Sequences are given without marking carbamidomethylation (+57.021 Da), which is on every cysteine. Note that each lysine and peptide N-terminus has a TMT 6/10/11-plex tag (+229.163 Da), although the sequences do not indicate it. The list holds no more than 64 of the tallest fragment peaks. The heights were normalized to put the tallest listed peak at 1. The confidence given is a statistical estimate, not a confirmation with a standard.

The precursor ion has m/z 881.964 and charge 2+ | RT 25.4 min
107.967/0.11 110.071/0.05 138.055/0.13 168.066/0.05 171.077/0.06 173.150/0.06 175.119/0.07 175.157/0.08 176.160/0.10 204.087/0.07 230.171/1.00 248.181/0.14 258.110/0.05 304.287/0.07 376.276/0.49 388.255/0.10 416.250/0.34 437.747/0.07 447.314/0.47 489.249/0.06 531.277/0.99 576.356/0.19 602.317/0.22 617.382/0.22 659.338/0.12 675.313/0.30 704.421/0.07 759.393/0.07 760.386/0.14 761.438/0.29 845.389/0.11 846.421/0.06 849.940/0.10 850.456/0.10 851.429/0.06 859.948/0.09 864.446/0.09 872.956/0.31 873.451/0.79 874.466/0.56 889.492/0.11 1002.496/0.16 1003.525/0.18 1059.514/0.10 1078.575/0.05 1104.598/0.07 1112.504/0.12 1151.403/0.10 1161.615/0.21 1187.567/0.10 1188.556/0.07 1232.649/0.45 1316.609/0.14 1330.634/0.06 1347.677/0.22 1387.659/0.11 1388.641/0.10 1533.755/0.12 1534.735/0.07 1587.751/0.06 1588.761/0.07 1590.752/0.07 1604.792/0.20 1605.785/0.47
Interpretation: WDAGTNQGQEAK
Conf.: 99%
Alternatives: none in contention
Formula: C70[13C]8H121N19[15N]2O25
Monoisotopic mass: 1761.9052 Da
Explained intensity: 63%
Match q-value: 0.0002
Measured neutral mass: 1761.913 Da
Order not shown by the fragments: none
Annotated peaks: 376.276: y(1) | 447.314: y(2) | 576.356: y(3) | 704.421: y(4) | 761.438: y(5) | 889.492: y(6) | 1003.525: y(7) | 1104.598: y(8) | 1161.615: y(9) | 1232.649: y(10) | 1347.677: y(11) | 416.250: b(1) | 531.277: b(2) | 602.317: b(3) | 659.338: b(4) | 760.386: b(5) | 1002.496: b(7) | 1059.514: b(8) | 1187.567: b(9) | 1316.609: b(10) | 1387.659: b(11) | 1330.634: y(11)-NH3 | 388.255: a(1) | 872.956: p-H2O^2+ | 873.451: p-NH3^2+ | 258.110: int(QE) | 230.171: intact tag

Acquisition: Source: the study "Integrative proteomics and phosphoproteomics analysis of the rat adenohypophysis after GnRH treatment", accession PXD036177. The sample analysed here came from Rattus norvegicus. Conditions of this sample: material: adenohypophysis; multiplexed conditions: negative control and GnRH (gonadorelin) treated. Cleavage enzyme: trypsin. Fragment spectra were generated by HCD and measured on Q Exactive HF.